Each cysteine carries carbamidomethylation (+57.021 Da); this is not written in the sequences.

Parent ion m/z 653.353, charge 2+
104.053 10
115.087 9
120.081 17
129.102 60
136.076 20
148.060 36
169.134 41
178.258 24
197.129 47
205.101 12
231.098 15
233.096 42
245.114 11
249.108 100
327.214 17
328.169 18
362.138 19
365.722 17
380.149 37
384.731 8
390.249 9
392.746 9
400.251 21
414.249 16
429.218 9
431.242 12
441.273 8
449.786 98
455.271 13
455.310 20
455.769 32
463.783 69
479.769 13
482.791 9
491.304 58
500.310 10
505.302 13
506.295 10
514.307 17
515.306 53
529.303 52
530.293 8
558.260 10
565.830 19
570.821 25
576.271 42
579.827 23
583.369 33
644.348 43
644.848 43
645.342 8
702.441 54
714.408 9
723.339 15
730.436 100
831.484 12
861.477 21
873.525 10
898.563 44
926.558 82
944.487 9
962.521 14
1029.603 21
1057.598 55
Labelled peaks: 148.060 [y1] | 249.108 [y2] | 380.149 [y3] | 576.271 [y5] | 723.339 [y6] | 327.214 [b3] | 455.310 [b4] | 583.369 [b5] | 730.436 [b6] | 365.722 [b6^2] | 414.249 [b7^2] | 926.558 [b8] | 463.783 [b8^2] | 1057.598 [b9] | 529.303 [b9^2] | 579.827 [b10^2] | 231.098 [y2-H2O] | 362.138 [y3-H2O] | 558.260 [y5-H2O] | 455.271 [b8-NH3^2] | 570.821 [b10-H2O^2] | 702.441 [a6] | 898.563 [a8] | 1029.603 [a9] | 644.348 [prec-H2O^2] | 169.134 [internal-PV-CO] | 197.129 [internal-PV] | 205.101 [internal-MT-CO] | 233.096 [internal-MT] | 328.169 [internal-PVM] | 429.218 [internal-PVMT] | 104.053 [immonium M] | 120.081 [immonium F] | 644.848 [prec-H2O^2 iso1]
Sequence: RVAKQFPVMTE [firm]
PTMs: none | Monoisotopic mass: 1304.6911 Da | Share of listed intensity explained: 66% | Backbone bonds with an ion: 8 of 10 | Protein match: Acyl-CoA dehydrogenase family member 10 (ACAD10, Q6JQN1) | Position in protein: 130-140

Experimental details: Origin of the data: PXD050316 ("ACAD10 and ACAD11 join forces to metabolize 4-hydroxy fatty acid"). The sample was sourced from Homo sapiens. Digest: Glu-C. Fragment spectra were generated by HCD and measured on Orbitrap Fusion Lumos.